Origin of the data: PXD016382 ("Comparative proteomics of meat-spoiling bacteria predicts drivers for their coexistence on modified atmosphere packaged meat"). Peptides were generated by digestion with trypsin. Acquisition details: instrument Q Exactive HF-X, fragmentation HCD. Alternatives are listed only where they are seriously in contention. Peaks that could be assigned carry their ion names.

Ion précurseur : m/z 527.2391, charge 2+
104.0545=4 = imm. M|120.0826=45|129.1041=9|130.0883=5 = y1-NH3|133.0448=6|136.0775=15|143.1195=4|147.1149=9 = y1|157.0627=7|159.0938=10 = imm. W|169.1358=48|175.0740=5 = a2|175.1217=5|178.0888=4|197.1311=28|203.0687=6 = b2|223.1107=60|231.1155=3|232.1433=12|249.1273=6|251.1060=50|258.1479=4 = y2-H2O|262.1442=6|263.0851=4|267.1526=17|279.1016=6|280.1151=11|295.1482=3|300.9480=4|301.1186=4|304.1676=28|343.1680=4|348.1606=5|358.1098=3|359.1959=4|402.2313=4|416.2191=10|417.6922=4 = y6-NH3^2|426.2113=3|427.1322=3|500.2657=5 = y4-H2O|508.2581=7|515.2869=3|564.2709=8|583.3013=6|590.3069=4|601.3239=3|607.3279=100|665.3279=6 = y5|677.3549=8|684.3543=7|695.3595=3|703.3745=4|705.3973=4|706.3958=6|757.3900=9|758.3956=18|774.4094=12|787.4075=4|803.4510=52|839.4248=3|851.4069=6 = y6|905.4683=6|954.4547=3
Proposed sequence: SDWM[Oxidation]EIEK
Probability: 90%
Calculated monoisotopic mass: 1052.4485 Da
Error: +14.4 ppm
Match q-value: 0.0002
Observed mass: 1052.464 Da
Order not shown by the fragments: S1-D2, M4-E7